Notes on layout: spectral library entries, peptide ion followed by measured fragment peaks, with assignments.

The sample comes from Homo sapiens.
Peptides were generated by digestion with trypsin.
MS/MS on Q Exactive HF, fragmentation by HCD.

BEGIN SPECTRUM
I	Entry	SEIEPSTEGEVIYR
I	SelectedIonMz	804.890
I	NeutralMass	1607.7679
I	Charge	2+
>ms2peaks
104.851; I=32
129.103; I=59
133.061; I=59
136.076; I=53 "Imm-Y"
141.102; I=151
163.108; I=38
169.097; I=157
169.134; I=73
171.077; I=52
174.259; I=37
175.119; I=160 "y_1"
182.082; I=34
183.150; I=251
185.092; I=62 "int. PS"
189.087; I=214 "a_2"
197.129; I=64
208.109; I=70
211.145; I=50
211.874; I=166
214.211; I=36
215.139; I=41 "int. EI-CO"
217.082; I=829 "b_2"
243.134; I=188 "int. EI"
262.903; I=35
265.667; I=37
274.123; I=47
280.166; I=191
297.156; I=227
298.176; I=71
330.165; I=318 "b_3"
336.612; I=47
338.182; I=78 "y_2"
392.238; I=64
396.229; I=39
432.192; I=91
474.743; I=52 "y_8-H2O 2+"
525.268; I=39
550.337; I=52 "y_4"
575.791; I=168 "y_10 2+"
579.319; I=44
629.797; I=43
700.827; I=40
736.398; I=203 "y_6"
764.718; I=35
786.421; I=302
843.372; I=40
865.445; I=62 "y_7"
873.354; I=42
966.493; I=80 "y_8"
1053.519; I=77 "y_9"
1150.575; I=999 "y_10"
1197.960; I=40
1279.611; I=138 "y_11"
1432.726; I=39
END SPECTRUM
Match probability: 99%

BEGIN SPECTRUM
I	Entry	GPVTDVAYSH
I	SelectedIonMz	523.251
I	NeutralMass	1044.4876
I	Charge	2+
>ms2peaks
102.055; I=78
110.072; I=249 "Imm-H"
120.081; I=56
127.087; I=717 "a_2"
129.103; I=120
130.086; I=49
136.076; I=134 "Imm-Y"
141.102; I=82
143.118; I=403 "int. VA-CO"
147.113; I=89
155.082; I=999 "b_2"
156.077; I=555 "y_1"
157.097; I=71
169.097; I=103
169.134; I=130 "int. PV-CO"
171.113; I=176 "int. VA"
173.129; I=107 "int. VT-CO"
175.119; I=80
183.113; I=167 "int. VT-H2O"
185.092; I=71
187.108; I=58 "int. DV-CO"
197.129; I=44 "int. PV"
201.124; I=93 "int. VT"
215.103; I=76 "int. DV"
217.082; I=51 "int. TD"
225.098; I=152 "y_2-H2O"
226.155; I=117 "a_3"
231.113; I=44
238.118; I=153
242.150; I=69
243.109; I=385 "y_2"
245.077; I=70
248.139; I=56
254.150; I=114 "b_3"
256.129; I=46
258.123; I=69
262.151; I=84
270.108; I=46
270.145; I=78
272.172; I=138
286.140; I=57 "int. DVA"
316.150; I=89 "int. VTD"
370.706; I=101
376.194; I=43
379.711; I=214
387.187; I=67 "int. TDVA"
401.214; I=44
406.172; I=176 "y_3"
477.209; I=140 "y_4"
489.279; I=86
556.310; I=106
576.279; I=75 "y_5"
590.326; I=268
649.332; I=53
661.363; I=205
670.316; I=172
691.304; I=85 "y_6"
733.365; I=56
746.388; I=125
758.416; I=271
792.352; I=183 "y_7"
845.448; I=108
891.427; I=50 "y_8"
932.479; I=91
END SPECTRUM
Match probability: 99%